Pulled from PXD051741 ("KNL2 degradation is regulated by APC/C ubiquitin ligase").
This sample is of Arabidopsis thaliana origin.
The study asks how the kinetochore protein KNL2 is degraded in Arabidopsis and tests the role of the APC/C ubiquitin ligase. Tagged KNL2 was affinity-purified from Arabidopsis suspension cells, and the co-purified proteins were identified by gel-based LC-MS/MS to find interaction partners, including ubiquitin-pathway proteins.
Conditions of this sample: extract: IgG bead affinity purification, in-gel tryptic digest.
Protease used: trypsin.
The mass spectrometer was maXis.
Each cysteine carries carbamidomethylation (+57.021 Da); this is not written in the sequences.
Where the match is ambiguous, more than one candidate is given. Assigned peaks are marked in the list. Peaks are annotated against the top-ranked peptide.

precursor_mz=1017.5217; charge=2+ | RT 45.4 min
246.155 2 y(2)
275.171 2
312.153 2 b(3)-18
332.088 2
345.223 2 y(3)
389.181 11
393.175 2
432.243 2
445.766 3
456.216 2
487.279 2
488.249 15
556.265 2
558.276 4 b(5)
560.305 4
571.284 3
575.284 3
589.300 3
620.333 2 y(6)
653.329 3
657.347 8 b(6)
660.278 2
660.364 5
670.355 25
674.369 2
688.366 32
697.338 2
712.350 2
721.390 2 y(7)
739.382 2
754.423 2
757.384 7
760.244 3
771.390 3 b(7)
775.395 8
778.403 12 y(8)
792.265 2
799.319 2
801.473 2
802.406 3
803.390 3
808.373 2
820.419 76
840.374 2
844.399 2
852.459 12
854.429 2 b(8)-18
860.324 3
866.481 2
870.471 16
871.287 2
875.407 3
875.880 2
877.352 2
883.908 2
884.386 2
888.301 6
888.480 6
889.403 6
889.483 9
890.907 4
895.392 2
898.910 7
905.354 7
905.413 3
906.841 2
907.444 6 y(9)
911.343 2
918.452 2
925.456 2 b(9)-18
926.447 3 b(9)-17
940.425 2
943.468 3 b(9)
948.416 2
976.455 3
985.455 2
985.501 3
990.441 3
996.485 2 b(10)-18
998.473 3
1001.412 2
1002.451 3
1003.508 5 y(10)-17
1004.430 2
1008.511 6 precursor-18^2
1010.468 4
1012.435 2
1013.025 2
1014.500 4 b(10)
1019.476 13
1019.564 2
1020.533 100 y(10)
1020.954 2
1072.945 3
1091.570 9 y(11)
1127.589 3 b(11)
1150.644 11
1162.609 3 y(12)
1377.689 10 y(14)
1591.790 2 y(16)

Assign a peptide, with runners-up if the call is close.
  LSELDVNTAALEGTSSTVAR (confidence 99%)

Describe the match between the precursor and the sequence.
The error is +0.6 ppm, given a calculated m/z of 1017.5211.

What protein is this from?
DNA-directed RNA polymerase I subunit rpa49 (AN1_LOCUS12753, A0A654F700), residues 223 to 242.

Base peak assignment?
The identity of the m/z 1020.533 peak is y(10): the last 10 residues (LEGTSSTVAR), charge 1+.